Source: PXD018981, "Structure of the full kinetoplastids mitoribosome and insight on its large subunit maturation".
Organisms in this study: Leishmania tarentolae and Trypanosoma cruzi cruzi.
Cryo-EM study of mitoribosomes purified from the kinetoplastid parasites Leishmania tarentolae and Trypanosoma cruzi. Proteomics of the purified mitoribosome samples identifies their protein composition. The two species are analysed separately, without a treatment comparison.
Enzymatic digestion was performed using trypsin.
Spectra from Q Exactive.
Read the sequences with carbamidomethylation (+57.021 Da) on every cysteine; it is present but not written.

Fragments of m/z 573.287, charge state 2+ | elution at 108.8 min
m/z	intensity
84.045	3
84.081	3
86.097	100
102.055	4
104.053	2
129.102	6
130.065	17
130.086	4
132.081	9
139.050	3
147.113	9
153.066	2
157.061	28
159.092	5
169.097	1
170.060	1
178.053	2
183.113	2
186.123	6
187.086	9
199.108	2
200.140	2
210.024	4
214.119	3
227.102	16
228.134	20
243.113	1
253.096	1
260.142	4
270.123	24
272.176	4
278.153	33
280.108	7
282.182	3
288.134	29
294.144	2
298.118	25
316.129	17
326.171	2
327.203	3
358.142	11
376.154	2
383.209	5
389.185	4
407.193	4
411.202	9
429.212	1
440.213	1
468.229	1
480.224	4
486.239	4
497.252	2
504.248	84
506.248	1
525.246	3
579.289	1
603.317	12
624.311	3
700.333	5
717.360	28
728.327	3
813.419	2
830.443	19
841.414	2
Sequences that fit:
- EWINVPEMK (prob. 0.99)
Formula: C52H80N12O15S
Calculated mass: 1144.5587 Da
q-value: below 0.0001
From protein: AMP-dependent synthetase/ligase domain-containing protein (LtaPh_3006500, A0A640KM09)
Species: Leishmania tarentolae
Order taken from the database: E1-W2
Fragment ions:
- Imm-E-H2O, 84.045
- Imm-K-NH3, 84.081
- Imm-L/I, 86.097
- a1, 102.055
- Imm-M, 104.053
- y1-H2O, 129.102
- y1-NH3, 130.086
- y1, 147.113
- Imm-W, 159.092
- internal-NV-CO, 186.123
- internal-PE-CO, 199.108
- internal-IN-CO, 200.140
- internal-NV, 214.119
- internal-PE, 227.102
- internal-IN, 228.134
- y2-H2O, 260.142
- y2, 278.153
- a2, 288.134
- b2-H2O, 298.118
- b2, 316.129
- internal-VPE, 326.171
- internal-INV, 327.203
- internal-PEM, 358.142
- y3-H2O, 389.185
- y3, 407.193
- b3-H2O, 411.202
- b3, 429.212
- internal-NVPE, 440.213
- y4-H2O, 486.239
- y4, 504.248
- b4-H2O, 525.246
- y5, 603.317
- b5-H2O, 624.311
- y6-NH3, 700.333
- y6, 717.360
- y7-NH3, 813.419
- y7, 830.443